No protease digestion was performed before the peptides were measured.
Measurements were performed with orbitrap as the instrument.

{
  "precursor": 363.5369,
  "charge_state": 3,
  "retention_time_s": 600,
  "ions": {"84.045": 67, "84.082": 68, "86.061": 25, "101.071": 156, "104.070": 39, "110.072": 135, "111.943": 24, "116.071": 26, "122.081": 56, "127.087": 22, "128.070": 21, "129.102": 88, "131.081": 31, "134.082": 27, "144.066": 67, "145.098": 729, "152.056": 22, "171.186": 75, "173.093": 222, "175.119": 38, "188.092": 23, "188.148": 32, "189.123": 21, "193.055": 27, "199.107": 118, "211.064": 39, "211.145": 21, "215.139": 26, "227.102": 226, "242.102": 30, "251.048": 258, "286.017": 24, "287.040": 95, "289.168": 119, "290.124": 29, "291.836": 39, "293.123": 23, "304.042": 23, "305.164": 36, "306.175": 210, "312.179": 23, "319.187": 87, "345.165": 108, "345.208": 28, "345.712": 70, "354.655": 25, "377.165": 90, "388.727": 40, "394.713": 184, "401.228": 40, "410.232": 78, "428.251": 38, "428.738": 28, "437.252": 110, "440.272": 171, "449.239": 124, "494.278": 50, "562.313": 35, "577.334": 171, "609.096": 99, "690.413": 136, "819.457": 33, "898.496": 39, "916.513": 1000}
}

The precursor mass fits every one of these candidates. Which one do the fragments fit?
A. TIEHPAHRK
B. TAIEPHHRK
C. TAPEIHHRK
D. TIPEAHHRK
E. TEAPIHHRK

C.

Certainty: almost certain
Peak assignments: [(916.513, "y(7)"), (145.098, "a(2)"), (227.102, "internal PE"), (173.093, "b(2)"), (306.175, "y(7)+++"), (577.334, "y(4)"), (440.272, "y(3)"), (690.413, "y(5)"), (110.072, "imm. H"), (289.168, "y(4)++"), (199.107, "internal PE-CO"), (129.102, "y(1)-H2O"), (410.232, "y(6)++"), (345.712, "y(5)++"), (84.082, "imm. K-NH3"), (84.045, "imm. E-H2O"), (494.278, "y(8)++"), (401.228, "y(6)-H2O++"), (898.496, "y(7)-H2O"), (819.457, "y(6)")]